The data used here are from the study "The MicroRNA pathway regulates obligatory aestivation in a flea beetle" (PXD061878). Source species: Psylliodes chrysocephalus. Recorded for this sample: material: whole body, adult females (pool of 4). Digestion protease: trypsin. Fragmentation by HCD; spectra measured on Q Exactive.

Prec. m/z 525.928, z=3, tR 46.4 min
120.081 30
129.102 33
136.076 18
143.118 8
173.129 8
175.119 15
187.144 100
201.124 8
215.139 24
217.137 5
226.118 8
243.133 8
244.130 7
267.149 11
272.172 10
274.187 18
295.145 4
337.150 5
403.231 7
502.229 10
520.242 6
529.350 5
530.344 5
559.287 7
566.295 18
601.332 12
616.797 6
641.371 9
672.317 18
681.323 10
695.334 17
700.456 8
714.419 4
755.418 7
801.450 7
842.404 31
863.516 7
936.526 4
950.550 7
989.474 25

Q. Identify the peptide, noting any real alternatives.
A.
* TLEDKFFEYEVR (99%)

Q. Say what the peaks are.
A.
ion	m/z
Imm-F	120.08
Imm-Y	136.08
y1	175.12
a2	187.14
b2	215.14
int(LE)	243.13
int(DK)	244.13
int(FF-CO)	267.15
y2	274.19
int(FF)	295.15
y3	403.23
int(EDKF)	520.24
y8++	559.29
y4	566.30
y9++	616.80
y10-H2O++	672.32
y10++	681.32
y5	695.33
y6	842.40
y7	989.47